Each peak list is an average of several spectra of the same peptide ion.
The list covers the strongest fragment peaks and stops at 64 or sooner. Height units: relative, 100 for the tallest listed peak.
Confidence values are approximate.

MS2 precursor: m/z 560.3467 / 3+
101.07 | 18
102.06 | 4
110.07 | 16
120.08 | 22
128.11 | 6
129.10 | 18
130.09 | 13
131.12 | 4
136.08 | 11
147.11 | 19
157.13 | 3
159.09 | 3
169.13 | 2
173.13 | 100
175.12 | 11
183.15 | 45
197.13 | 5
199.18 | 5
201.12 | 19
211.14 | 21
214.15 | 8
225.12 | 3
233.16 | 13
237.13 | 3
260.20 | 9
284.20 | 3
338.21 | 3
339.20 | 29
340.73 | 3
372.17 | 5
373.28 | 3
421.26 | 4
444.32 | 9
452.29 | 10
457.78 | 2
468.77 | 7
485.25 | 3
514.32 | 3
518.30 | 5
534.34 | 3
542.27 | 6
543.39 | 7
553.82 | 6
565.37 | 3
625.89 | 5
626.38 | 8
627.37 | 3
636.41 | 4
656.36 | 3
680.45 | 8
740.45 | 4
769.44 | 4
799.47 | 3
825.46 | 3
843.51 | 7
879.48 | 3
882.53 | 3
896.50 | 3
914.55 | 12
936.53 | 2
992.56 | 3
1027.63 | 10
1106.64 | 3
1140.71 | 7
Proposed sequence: TVPLQLLAYHVALIK
Probability: 0.99
Monoisotopic mass: 1678.0182 Da
Bond coverage: 11 of 14
Residues whose order the peaks leave open: T1-V2, P3-Q5
Labelled peaks: immonium Q at 101.07, immonium H at 110.07, y1-H2O at 129.10, y1-NH3 at 130.09, immonium Y at 136.08, y1 at 147.11, internal VP-CO at 169.13, a2 at 173.13, internal PL-CO at 183.15, internal VP at 197.13, b2 at 201.12, internal PL at 211.14, internal HV at 237.13, y2 at 260.20, internal VAL at 284.20, internal PLQ at 339.20, y6^2 at 340.73, internal AYH at 372.17, y3 at 373.28, internal HVAL at 421.26, y4 at 444.32, internal PLQL at 452.29, y8^2 at 457.78, internal LAYH at 485.25, y9^2 at 514.32, y5 at 543.39, internal PLQLL at 565.37, y11-NH3^2 at 626.38, internal PLQLLA at 636.41, y6 at 680.45, y7 at 843.51, y8 at 914.55, y9 at 1027.63, y10 at 1140.71

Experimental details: The sample derives from Escherichia coli. The technique used to fragment the peptides was HCD.